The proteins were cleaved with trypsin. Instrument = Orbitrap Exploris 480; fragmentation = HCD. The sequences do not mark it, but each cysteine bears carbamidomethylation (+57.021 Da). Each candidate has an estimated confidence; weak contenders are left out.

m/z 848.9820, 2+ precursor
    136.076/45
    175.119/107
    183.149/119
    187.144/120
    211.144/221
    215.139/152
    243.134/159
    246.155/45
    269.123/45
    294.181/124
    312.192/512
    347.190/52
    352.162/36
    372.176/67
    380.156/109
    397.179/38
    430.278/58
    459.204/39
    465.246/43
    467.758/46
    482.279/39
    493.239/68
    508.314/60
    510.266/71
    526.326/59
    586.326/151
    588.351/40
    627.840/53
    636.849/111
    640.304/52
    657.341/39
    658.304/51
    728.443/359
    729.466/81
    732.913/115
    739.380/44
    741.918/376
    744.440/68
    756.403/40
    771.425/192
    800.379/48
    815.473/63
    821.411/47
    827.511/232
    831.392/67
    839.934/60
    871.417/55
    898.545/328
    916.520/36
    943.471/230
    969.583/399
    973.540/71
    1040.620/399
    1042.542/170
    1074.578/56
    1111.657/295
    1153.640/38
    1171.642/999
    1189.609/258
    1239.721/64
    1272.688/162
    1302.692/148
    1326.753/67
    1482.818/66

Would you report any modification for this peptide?
No modifications to list.

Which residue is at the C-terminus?
R (arginine).

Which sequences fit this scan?
1. TLPLTPTGTAGVSVAGVR (firm, 98%)

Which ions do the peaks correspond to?
175.119,y1
588.351,y6
744.440,y8
815.473,y9
916.520,y10
973.540,y11
1171.642,y13
586.326,y13^2
1272.688,y14
636.849,y14^2
1482.818,y16
741.918,y16^2
215.139,b2
312.192,b3
526.326,b5
1153.640,y13-18
627.840,y14-18^2
732.913,y16-18^2
294.181,b3-18
508.314,b5-18
187.144,a2
183.149,internal-LP-28
211.144,internal-LP
Apparently also in the isolation window: GPNGALFVGDPEVVAEK (2+), giving b3 269.123, y3 347.190, b6 510.266, b8 756.403, y7 771.425, y9 943.471, y10 1042.542, y11 1189.609, y12 1302.692